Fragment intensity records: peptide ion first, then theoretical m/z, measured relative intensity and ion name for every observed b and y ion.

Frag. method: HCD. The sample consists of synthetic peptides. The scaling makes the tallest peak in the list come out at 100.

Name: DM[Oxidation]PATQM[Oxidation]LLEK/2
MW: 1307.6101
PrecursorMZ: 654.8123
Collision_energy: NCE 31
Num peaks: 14
147.113 14 y(1)
263.070 37 b(2)
276.155 8 y(2)
360.122 2 b(3)
389.239 6 y(3)
431.159 2 b(4)
502.324 4 y(4)
523.781 100 y(9)^2
597.299 2 y(10)^2
649.359 7 y(5)
777.417 8 y(6)
878.465 32 y(7)
949.502 18 y(8)
1046.555 92 y(9)

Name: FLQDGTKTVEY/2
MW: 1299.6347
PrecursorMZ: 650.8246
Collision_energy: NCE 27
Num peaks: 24
182.081 100 y(1)
261.160 72 b(2)
311.124 22 y(2)
389.218 26 b(3)
410.192 3 y(3)
446.232 6 b(8)^2
495.766 3 b(9)^2
504.245 15 b(4)
511.240 4 y(4)
520.748 31 y(9)^2
560.288 10 b(10)^2
561.267 3 b(5)
577.290 10 y(10)^2
639.335 16 y(5)
662.314 10 b(6)
740.383 10 y(6)
790.409 9 b(7)
797.404 46 y(7)
891.457 24 b(8)
912.431 84 y(8)
990.525 43 b(9)
1040.490 59 y(9)
1119.568 41 b(10)
1153.573 10 y(10)

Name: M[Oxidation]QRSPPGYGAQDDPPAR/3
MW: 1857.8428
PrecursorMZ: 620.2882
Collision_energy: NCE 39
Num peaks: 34
172.108 1 y(3)^2
175.119 5 y(1)
216.605 1 b(3)^2
220.634 4 y(4)^2
246.156 1 y(2)
260.121 2 b(4)^2
276.101 1 b(2)
278.148 1 y(5)^2
308.647 3 b(5)^2
343.209 7 y(3)
357.174 1 b(6)^2
385.684 2 b(7)^2
399.691 1 y(7)^2
432.202 3 b(3)
435.209 1 y(8)^2
440.262 100 y(4)
463.720 1 y(9)^2
467.216 1 b(8)^2
495.727 2 b(9)^2
519.234 5 b(4)
531.245 1 b(10)^2
555.289 3 y(5)
616.287 1 b(5)
670.315 3 y(6)
770.361 12 b(7)
792.382 1 y(15)^2
798.374 3 y(7)
869.411 3 y(8)
926.433 5 y(9)
933.425 2 b(8)
990.446 3 b(9)
1061.483 2 b(10)
1146.517 1 y(11)
1243.570 1 y(12)

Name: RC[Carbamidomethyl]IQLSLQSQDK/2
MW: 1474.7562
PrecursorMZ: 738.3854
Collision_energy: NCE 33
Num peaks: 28
147.113 51 y(1)
262.140 86 y(2)
317.139 7 b(2)
379.703 10 b(6)^2
390.198 20 y(3)
430.223 14 b(3)
436.245 4 b(7)^2
477.230 88 y(4)
500.274 2 b(8)^2
543.790 8 b(9)^2
558.282 38 b(4)
605.289 22 y(5)
607.819 1 b(10)^2
660.335 1 y(11)^2
665.333 3 b(11)^2
671.366 64 b(5)
718.373 17 y(6)
758.398 66 b(6)
805.405 30 y(7)
871.482 78 b(7)
918.489 13 y(8)
999.540 100 b(8)
1046.548 6 y(9)
1086.572 35 b(9)
1159.632 3 y(10)
1214.631 34 b(10)
1319.662 5 y(11)
1329.658 53 b(11)